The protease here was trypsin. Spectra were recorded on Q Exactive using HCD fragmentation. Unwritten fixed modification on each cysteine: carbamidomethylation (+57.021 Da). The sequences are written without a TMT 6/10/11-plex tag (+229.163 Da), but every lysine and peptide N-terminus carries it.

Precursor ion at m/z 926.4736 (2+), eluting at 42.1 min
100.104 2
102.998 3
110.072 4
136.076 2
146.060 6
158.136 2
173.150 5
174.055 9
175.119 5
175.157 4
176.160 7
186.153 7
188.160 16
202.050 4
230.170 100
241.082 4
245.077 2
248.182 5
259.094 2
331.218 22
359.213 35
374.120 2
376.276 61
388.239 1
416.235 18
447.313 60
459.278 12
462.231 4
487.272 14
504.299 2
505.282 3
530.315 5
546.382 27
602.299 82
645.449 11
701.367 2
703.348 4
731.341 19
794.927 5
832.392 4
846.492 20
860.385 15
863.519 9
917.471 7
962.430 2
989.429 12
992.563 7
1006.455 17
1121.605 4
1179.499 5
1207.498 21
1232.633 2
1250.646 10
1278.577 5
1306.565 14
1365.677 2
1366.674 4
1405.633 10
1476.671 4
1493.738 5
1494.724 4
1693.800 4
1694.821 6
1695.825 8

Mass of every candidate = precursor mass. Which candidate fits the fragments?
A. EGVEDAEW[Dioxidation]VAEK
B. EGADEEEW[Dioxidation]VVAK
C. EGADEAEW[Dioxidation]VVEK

EGADEEEW[Dioxidation]VVAK (B).

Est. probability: 90%
Peak identities: 376.28 = y1 | 447.31 = y2 | 546.38 = y3 | 645.45 = y4 | 863.52 = y5 | 992.56 = y6 | 1121.61 = y7 | 1250.65 = y8 | 1365.68 = y9 | 1493.74 = y11 | 359.21 = b1 | 416.24 = b2 | 487.27 = b3 | 602.30 = b4 | 731.34 = b5 | 860.39 = b6 | 989.43 = b7 | 1207.50 = b8 | 1306.57 = b9 | 1405.63 = b10 | 1476.67 = b11 | 846.49 = y5-NH3 | 1232.63 = y8-H2O | 331.22 = a1 | 388.24 = a2 | 459.28 = a3 | 703.35 = a5 | 832.39 = a6 | 1179.50 = a8 | 1278.58 = a9 | 917.47 = p-H2O++ | 241.08 = EE-H2O internal | 245.08 = DE internal | 259.09 = EE internal | 374.12 = DEE internal | 230.17 = tag ion